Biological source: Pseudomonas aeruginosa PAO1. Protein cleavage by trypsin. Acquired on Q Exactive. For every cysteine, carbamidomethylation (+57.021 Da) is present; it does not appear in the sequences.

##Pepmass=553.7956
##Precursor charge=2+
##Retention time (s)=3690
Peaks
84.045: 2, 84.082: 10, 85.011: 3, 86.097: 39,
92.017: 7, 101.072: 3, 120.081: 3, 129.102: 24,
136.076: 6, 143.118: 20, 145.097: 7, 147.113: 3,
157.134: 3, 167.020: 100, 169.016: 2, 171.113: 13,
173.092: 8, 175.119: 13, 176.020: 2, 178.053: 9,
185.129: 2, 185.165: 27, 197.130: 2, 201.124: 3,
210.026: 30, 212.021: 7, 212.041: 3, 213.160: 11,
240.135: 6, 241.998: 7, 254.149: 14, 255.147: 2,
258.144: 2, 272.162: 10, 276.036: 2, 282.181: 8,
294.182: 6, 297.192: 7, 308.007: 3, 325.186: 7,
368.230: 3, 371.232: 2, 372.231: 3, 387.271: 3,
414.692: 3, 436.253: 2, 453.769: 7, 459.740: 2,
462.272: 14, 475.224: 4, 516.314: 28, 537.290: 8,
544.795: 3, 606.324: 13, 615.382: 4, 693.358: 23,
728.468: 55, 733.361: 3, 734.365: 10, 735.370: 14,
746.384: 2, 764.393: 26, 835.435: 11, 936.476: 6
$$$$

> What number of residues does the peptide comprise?
The peptide is 12 residues long.

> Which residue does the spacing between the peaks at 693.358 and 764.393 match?
They sit 71.035 apart, and that matches alanine (A) (residue mass 71.037).

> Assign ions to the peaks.
immonium K-NH3 = 84.08, immonium L/I = 86.10, immonium F = 120.08, y1-H2O = 129.10, a2 = 143.12, y1 = 147.11, b2 = 171.11, b3-H2O = 254.15, b3 = 272.16, y2 = 294.18, b4-H2O = 325.19, y10-H2O^2 = 459.74, y4 = 462.27, precursor-H2O^2 = 544.80, y6 = 606.32, y7 = 693.36, y8-H2O = 746.38, y8 = 764.39, y9 = 835.44, y10 = 936.48

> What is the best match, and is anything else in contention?
GLTAASGSPAFK
ID confidence: 0.99
Competing matches: none found

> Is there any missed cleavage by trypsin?
The peptide contains none.

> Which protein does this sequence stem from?
Amidase domain-containing protein (PA4163, Q9HWL8), residues 91 to 102.

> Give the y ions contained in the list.
y1, y2, y4, y6, y7, y8, y9 and y10.